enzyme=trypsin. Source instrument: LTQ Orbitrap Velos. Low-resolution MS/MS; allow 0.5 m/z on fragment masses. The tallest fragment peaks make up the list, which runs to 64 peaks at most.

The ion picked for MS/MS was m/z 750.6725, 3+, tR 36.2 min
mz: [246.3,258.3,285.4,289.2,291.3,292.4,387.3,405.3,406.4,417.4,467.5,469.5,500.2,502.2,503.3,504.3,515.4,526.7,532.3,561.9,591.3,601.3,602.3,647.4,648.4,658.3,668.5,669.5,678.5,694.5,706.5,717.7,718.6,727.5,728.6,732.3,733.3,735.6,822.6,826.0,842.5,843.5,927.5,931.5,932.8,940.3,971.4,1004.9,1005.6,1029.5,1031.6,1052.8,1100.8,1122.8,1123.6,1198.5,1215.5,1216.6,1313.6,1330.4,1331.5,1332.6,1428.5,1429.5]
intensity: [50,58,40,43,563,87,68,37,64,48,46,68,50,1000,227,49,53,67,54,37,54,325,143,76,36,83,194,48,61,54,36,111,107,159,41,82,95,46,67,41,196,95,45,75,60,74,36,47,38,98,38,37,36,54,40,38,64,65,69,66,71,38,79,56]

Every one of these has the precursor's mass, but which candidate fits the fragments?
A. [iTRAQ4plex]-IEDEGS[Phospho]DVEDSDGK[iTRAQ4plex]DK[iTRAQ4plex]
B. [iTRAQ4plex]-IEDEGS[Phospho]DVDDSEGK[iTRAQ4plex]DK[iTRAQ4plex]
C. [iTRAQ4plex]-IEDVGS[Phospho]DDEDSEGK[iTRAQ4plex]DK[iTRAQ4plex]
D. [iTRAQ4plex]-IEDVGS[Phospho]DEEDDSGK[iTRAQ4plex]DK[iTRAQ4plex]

D; [iTRAQ4plex]-IEDVGS[Phospho]DEEDDSGK[iTRAQ4plex]DK[iTRAQ4plex]. b and y ion matches: 14 for A, 9 for B, 11 for C and 19 for D.

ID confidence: firm
Fragment annotation: b3 at 502.2; y1 at 291.3; b4 at 601.3; b3 13C at 503.3; b7-H3PO4 at 842.5; b6-H3PO4 at 727.5; b4 13C at 602.3; b7-H3PO4 13C at 843.5; b5 at 658.3; b11 at 1428.5; b15-H3PO4(2+) at 931.5; b7 at 940.3; b10 at 1313.6; b2 at 387.3; y5 at 822.6; b11-H3PO4 at 1330.4; y2 at 406.4; b10-H3PO4 at 1215.5; y3 at 678.5; b1 at 258.3; b11 13C at 1429.5; y4 at 735.6; b6-H3PO4 13C at 728.6; b9 at 1198.5